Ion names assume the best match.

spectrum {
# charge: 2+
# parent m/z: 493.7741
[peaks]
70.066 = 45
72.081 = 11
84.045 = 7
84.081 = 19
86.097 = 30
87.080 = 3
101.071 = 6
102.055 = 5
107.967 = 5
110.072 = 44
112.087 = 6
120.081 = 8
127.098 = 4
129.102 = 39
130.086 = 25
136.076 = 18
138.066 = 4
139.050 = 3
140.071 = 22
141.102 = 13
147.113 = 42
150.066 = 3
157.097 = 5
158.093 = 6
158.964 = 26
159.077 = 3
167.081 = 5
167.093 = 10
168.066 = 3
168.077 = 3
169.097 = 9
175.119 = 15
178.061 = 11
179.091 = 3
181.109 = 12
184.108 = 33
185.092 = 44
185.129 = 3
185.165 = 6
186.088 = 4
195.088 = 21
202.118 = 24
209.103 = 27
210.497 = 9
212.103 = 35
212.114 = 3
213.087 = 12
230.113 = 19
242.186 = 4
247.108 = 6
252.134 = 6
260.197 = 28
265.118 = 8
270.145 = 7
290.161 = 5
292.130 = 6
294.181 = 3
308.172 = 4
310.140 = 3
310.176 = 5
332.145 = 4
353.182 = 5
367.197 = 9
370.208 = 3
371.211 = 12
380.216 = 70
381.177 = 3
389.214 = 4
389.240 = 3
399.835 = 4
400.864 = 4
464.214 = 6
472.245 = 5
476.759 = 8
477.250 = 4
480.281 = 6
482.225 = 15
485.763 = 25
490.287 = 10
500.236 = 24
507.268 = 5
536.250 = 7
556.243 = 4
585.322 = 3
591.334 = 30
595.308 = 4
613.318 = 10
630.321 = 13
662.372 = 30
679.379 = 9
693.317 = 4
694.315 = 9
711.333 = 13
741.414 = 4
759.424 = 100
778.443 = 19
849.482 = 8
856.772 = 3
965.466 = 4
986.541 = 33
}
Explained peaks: immonium V 72.081, immonium K-17 84.081, immonium L/I 86.097, immonium H 110.072, y1-18 129.102, y1-17 130.086, immonium Y 136.076, y1 147.113, a2 181.109, b2 209.103, b3-18 290.161, b3 308.172, y2 310.176, y3 367.197, y4 480.281, b6 507.268, y7 679.379, y8 778.443, y9 849.482, precursor 986.541
Hits: {"HAVAGAIGYK": "99%"}
Molecular formula: C45H71N13O12; Monoisotopic mass: 985.5345 Da; Share of listed intensity explained: 28%; Bonds covered: 7 of 9; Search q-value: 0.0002; Neutral mass: 985.534 Da

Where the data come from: Sample source (organism): Candidatus Nitrosocaldus cavascurensis. Sample details: material: cell membrane fraction; medium: freshwater medium with 1 mM ammonium chloride and 1 mM pyruvate; setting: bioreactor batch culture at 68 °C, pH 7.0; extract: n-dodecyl-beta-D-maltoside solubilized membrane proteins, blue-native PAGE gel bands. The digest was prepared with trypsin. Instrument | Q Exactive HF. Multiply charged fragments may be listed at their singly charged m/z, since the data were charge-deconvoluted.